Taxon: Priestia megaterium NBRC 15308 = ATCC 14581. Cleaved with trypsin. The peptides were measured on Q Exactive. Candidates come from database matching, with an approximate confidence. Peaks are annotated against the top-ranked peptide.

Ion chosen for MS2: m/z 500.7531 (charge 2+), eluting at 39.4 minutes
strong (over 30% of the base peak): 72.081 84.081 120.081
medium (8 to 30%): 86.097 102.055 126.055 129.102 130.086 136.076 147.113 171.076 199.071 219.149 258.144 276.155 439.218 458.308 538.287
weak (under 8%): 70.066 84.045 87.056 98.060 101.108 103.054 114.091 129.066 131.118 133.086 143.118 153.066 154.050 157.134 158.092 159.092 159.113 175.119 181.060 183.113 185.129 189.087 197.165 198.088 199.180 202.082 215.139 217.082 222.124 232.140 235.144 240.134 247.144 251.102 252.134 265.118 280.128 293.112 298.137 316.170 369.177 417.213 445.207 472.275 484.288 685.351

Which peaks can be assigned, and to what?
147.113 is y1 +K, 276.155 is y2 +E, 439.218 is y3 +Y, 538.287 is y4 +V, 685.351 is y5 +F, 217.082 is b2 +ES, 129.102 is y1-H2O, 130.086 is y1-NH3, 258.144 is y2-H2O, 199.071 is b2-H2O, 298.137 is b3-H2O, 445.207 is b4-H2O, 102.055 is a1, 189.087 is a2, 219.149 is VF-CO internal, 247.144 is VF internal, 265.118 is YE-CO internal, 293.112 is YE internal, 72.081 is V immonium, 84.045 is E-H2O immonium, 84.081 is K-NH3 immonium, 101.108 is K immonium, 120.081 is F immonium, 136.076 is Y immonium

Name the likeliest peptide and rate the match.
ESVFVYEK (0.99)

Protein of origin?
Isoleucine--tRNA ligase (ileS, A0A0B6AVD3), residues 121 to 128.

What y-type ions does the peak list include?
y1, y2, y3, y4 and y5.